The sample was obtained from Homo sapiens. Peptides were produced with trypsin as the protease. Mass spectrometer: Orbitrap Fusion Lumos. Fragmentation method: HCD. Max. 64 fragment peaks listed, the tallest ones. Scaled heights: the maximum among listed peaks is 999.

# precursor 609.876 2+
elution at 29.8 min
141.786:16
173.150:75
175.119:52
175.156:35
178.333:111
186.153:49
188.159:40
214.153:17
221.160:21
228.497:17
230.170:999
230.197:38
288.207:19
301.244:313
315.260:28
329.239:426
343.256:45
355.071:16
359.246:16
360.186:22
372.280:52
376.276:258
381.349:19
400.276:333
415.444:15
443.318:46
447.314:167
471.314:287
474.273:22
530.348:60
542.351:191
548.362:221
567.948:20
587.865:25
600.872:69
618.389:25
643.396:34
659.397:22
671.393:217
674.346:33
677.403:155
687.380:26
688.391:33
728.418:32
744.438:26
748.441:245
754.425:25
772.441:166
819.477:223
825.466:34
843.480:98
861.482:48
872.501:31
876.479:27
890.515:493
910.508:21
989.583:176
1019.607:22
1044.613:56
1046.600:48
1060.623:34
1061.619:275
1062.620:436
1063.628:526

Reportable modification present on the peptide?
Yes, the peptide bears a TMT 6/10/11-plex tag on the N-terminus and a TMT 6/10/11-plex tag on K8.

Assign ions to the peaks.
230.170 [whole tag] | 301.244 [a1] | 329.239 [b1] | 359.246 [y1-NH3] | 372.280 [a2] | 376.276 [y1] | 400.276 [b2] | 443.318 [a3] | 447.314 [y2] | 471.314 [b3] | 530.348 [y3-H2O] | 542.351 [b4] | 548.362 [y3] | 600.872 [precursor-H2O++] | 643.396 [a5] | 659.397 [y4-H2O] | 671.393 [b5] | 677.403 [y4] | 748.441 [y5] | 754.425 [b6-H2O] | 772.441 [b6] | 819.477 [y6] | 825.466 [b7-H2O] | 843.480 [b7] | 872.501 [y7-H2O] | 890.515 [y7]

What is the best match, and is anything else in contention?
1. (+229.16)-VAAAETAK(+229.16)	0.99

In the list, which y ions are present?
y1, y2, y3, y4, y5, y6 and y7.

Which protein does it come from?
Dystrophin (DMD, P11532), residues 3301 to 3308; the same sequence is also encoded elsewhere (other genes: 1).